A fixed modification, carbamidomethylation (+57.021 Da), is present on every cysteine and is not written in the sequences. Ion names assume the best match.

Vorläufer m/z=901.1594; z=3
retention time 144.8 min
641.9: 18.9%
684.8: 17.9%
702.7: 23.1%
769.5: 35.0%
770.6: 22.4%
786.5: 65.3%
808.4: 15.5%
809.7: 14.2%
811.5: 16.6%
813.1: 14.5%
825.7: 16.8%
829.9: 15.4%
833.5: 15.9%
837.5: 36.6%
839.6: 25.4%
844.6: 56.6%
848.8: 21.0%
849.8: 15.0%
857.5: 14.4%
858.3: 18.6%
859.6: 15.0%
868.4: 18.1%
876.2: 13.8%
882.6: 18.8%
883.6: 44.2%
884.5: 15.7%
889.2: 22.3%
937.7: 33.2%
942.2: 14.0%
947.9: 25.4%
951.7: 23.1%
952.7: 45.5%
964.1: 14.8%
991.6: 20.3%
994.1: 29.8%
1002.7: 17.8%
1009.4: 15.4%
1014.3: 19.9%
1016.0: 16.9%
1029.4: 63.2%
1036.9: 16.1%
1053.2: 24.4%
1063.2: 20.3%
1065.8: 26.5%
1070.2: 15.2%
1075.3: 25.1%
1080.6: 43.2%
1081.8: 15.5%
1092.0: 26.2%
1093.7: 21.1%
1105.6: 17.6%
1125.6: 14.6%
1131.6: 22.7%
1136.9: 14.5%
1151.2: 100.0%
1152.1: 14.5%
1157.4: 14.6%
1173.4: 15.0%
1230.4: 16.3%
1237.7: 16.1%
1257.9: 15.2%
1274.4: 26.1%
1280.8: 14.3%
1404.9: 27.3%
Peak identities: 1151.2 (y(20)++), 1029.4 (y(18)++), 844.6 (y(14)++), 952.7 (y(8)), 937.7 (y(16)++), 994.1 (y(17)++), 1404.9 (y(12)), 1065.8 (y(9)), 1274.4 (b(23)++), 839.6 (y(7)), 1053.2 (b(19)++), 1093.7 (y(19)++), 811.5 (b(8)-NH3)
Candidate sequences:
#1 ADTIDQALADFK[Label:13C(6)15N(2)]PEIIINQITDLK[Label:13C(6)15N(2)]	near certain, 99%
Molecular formula: C108[13C]12H197N25[15N]4O40
Precursor error: +0.3 ppm
Share of listed intensity explained: 32%
Backbone bonds with an ion: 12 of 23
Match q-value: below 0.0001
Organism: Staphylococcus aureus
Observed mass: 2700.456 Da

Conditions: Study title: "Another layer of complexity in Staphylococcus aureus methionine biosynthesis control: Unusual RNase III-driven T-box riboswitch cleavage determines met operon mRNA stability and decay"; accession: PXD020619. Sampled organism(s): Staphylococcus aureus subsp. aureus str. Newman. Proteins were subjected to digestion with trypsin. Fragmentation: CID. MS2 resolution: low (0.5 m/z tolerance).